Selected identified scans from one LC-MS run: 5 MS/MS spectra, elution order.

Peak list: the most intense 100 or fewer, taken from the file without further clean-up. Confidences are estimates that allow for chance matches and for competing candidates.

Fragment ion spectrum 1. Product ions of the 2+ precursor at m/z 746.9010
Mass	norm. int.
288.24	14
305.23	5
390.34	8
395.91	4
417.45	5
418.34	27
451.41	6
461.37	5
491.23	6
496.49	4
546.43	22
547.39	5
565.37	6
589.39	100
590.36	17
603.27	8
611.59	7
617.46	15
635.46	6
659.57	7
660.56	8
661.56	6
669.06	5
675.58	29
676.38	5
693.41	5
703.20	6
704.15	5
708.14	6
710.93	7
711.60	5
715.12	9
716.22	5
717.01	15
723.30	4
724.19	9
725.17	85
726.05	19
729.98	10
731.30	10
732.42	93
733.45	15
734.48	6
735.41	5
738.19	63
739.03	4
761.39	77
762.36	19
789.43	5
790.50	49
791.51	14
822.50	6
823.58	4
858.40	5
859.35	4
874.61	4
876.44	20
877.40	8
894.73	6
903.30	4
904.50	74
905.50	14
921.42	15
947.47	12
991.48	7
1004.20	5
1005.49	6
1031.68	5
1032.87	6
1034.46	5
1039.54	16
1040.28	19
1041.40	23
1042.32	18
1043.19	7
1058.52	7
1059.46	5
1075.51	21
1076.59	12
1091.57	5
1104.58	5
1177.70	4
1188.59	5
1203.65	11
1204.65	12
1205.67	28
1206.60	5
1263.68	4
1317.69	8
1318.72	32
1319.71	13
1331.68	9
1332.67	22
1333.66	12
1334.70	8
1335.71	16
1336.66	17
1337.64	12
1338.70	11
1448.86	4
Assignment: (+304.21)-LQAN(+0.98)GDSLVDR
P(correct): 99%
Calculated monoisotopic mass: 1491.7854 Da
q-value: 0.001
Protein's organism: Rattus norvegicus
Measured neutral mass: 1491.787 Da
Annotated peaks:
a1	390.34
b1	418.34
b2	546.43
b2 isotope	547.39
y5	589.39
y5 isotope	590.36
b3	617.46
b4	732.42
b4 isotope	733.45
prec-H2O²⁺	738.19
y7	761.39
y7 isotope	762.36
b5	789.43
y8-H2O	858.40
y8	876.44
y8 isotope	877.40
b6	904.50
b6 isotope	905.50
y9	947.47
b7	991.48
y10-NH3	1058.52
y10-NH3 isotope	1059.46
y10	1075.51
y10 isotope	1076.59
b8	1104.58
b9	1203.65
b10	1318.72
b10 isotope	1319.71

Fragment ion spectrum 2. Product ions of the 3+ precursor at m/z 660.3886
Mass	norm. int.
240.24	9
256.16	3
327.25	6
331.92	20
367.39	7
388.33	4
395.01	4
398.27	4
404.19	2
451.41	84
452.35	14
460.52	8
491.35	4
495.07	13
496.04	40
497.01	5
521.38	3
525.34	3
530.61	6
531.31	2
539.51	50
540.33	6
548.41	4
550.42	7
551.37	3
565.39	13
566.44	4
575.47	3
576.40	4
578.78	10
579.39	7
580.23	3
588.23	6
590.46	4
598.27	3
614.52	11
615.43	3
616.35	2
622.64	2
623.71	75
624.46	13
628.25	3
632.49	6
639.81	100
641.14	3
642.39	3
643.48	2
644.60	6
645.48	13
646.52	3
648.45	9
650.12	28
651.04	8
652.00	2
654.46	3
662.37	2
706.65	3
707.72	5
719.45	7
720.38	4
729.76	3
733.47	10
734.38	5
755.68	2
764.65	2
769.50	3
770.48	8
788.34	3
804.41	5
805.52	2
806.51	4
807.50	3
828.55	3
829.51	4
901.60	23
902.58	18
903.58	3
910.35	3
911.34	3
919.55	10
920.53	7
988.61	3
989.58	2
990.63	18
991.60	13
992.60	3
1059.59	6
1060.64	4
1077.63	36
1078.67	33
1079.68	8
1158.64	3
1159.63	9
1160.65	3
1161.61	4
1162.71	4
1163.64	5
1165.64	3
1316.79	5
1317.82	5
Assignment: (+304.21)-SVVESIASPAAPNK(+304.21) as its M+1 isotope
P(correct): 99%
Calculated monoisotopic mass: 1977.1392 Da
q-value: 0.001
Protein's organism: Rattus norvegicus
Measured neutral mass: 1978.144 Da (M+1 peak)
Annotated peaks:
y3²⁺	331.92
y1	451.41
y1 isotope	452.35
b6²⁺	460.52
b2	491.35
y7²⁺	495.07
b7²⁺	496.04
b8²⁺	539.51
y2	565.39
y2 isotope	566.44
b3	590.46
b10-H2O²⁺	614.52
b10²⁺	623.71
y3-NH3	645.48
y3-NH3 isotope	646.52
b11-H2O²⁺	650.12
b4	719.45
b4 isotope	720.38
y4	733.47
y4 isotope	734.38
y5	804.41
y5 isotope	805.52
b5	806.51
y6	901.60
b6	919.55
b6 isotope	920.53
y7	988.61
b7	990.63
b7 isotope	991.60
b8	1077.63
b11	1316.79
b11 isotope	1317.82

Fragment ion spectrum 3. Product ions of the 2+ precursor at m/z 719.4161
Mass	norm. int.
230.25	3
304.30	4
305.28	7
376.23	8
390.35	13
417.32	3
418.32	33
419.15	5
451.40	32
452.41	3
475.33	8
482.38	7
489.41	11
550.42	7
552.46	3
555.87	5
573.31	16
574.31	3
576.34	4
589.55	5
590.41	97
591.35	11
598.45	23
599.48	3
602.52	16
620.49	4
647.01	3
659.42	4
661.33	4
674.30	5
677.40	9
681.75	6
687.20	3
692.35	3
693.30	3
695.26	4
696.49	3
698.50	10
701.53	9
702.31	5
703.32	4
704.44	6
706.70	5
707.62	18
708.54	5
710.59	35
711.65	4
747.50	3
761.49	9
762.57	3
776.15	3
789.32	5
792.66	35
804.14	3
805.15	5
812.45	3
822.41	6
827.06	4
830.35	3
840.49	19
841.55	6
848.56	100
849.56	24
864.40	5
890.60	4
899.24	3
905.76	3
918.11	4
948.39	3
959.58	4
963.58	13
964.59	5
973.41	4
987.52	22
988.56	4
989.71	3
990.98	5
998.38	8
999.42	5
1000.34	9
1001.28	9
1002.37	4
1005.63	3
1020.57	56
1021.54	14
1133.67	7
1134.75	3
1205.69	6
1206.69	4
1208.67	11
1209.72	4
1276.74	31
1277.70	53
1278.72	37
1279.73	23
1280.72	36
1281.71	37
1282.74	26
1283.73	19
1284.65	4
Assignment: (+304.21)-IGN(+0.98)SYFK(+304.21)
P(correct): 99%
Calculated monoisotopic mass: 1436.8161 Da
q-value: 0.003
Protein's organism: Rattus norvegicus
Measured neutral mass: 1436.818 Da
Annotated peaks:
a1	390.35
b1	418.32
b1 isotope	419.15
y1	451.40
y1 isotope	452.41
b2	475.33
b3-NH3	573.31
b3-NH3 isotope	574.31
b3	590.41
b3 isotope	591.35
y2	598.45
y2 isotope	599.48
b4-H2O	659.42
b4	677.40
prec-H2O²⁺	710.59
y3	761.49
y3 isotope	762.57
b5-H2O	822.41
b5	840.49
b5 isotope	841.55
y4	848.56
y4 isotope	849.56
a6	959.58
y5	963.58
y5 isotope	964.59
b6	987.52
b6 isotope	988.56
y6	1020.57
y6 isotope	1021.54

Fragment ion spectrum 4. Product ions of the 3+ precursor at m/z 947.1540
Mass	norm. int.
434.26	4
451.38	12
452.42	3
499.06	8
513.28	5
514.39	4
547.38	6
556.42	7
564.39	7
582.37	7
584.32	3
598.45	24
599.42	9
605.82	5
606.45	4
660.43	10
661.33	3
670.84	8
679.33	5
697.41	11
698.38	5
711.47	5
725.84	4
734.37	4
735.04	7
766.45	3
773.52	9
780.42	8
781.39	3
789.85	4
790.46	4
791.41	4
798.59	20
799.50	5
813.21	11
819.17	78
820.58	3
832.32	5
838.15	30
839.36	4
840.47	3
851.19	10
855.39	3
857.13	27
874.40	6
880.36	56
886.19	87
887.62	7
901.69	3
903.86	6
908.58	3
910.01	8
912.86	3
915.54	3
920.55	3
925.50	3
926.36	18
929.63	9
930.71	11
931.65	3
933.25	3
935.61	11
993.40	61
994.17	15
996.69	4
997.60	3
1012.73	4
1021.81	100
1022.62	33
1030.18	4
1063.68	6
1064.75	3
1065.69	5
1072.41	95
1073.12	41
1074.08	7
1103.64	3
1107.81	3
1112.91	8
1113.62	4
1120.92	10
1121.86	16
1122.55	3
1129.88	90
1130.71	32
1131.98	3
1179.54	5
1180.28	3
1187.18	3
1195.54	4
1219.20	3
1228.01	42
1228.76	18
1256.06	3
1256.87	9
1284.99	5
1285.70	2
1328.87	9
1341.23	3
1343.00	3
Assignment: LASGGPVDTGPEYQQEVDRELFK(+304.21)
P(correct): 99%
Calculated monoisotopic mass: 2838.4360 Da
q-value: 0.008
Protein's organism: Rattus norvegicus
Measured neutral mass: 2838.440 Da
Annotated peaks:
y1	451.38
y1 isotope	452.42
b7-H2O	564.39
b7	582.37
y2	598.45
y2 isotope	599.42
b8	697.41
b8 isotope	698.38
y3	711.47
b9 or y10²⁺	798.59
y18³⁺	819.17
y19³⁺	838.15
b10	855.39
y20³⁺	857.13
y11²⁺	880.36
y21³⁺	886.19
y12-H2O²⁺	935.61
y13²⁺	993.40
y5	996.69
y5 isotope	997.60
y14²⁺	1021.81
y15²⁺	1072.41
b21²⁺	1121.86
y16²⁺	1129.88
y18²⁺	1228.01

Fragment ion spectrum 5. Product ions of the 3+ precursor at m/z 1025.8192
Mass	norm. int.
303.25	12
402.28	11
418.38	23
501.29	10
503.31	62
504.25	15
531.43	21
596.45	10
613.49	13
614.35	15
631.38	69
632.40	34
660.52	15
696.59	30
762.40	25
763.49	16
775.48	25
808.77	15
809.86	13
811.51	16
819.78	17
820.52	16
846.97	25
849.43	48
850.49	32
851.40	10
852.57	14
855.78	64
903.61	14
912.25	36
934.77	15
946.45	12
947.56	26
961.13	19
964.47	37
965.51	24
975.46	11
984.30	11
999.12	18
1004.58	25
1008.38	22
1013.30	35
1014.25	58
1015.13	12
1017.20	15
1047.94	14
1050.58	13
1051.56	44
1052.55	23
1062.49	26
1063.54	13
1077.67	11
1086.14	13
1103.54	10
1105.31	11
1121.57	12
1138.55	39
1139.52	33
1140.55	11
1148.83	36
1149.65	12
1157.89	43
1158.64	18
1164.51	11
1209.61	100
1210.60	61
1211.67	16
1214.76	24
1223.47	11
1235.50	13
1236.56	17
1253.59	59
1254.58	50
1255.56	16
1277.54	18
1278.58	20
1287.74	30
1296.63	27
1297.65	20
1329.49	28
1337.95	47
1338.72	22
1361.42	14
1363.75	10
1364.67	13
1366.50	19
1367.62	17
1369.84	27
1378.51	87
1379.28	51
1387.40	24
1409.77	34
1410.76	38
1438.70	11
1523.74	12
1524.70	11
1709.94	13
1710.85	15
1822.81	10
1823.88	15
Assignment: (+304.21)-LLEDGDDFSLNDALDSSN(+0.98)SMQTVQR
P(correct): 95%
Calculated monoisotopic mass: 3074.4311 Da
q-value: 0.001
Protein's organism: Rattus norvegicus
Measured neutral mass: 3074.436 Da
Annotated peaks:
y2	303.25
y3	402.28
b1	418.38
y4	503.31
y4 isotope	504.25
b2	531.43
y5-NH3	614.35
y5	631.38
y5 isotope	632.40
b3	660.52
y6	762.40
y6 isotope	763.49
b4	775.48
y7	849.43
y7 isotope	850.49
b13²⁺	855.78
b14²⁺	912.25
y8-H2O	946.45
b6	947.56
y8	964.47
y8 isotope	965.51
b16²⁺	1013.30
y9	1051.56
y9 isotope	1052.55
b7	1062.49
b7 isotope	1063.54
y10	1138.55
y10 isotope	1139.52
b19-H2O²⁺	1148.83
b19²⁺	1157.89
b8	1209.61
b8 isotope	1210.60
y11-NH3	1236.56
y11	1253.59
y11 isotope	1254.58
b9	1296.63
b9 isotope	1297.65
b22²⁺	1337.95
y12	1366.50
y12 isotope	1367.62
b23²⁺	1387.40
b10	1409.77
b11	1523.74
b11 isotope	1524.70
b13	1709.94
b13 isotope	1710.85

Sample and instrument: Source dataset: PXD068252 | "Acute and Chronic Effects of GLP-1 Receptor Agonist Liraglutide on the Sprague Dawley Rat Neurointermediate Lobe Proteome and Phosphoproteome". The analysed material came from Rattus norvegicus. The sample: material: neurointermediate lobe of pituitary; strain: Sprague Dawley; fraction: 12. The protease used was trypsin. Fragment spectra were generated by CID and measured on Orbitrap Fusion Lumos. Fragment tolerance: 0.5 m/z.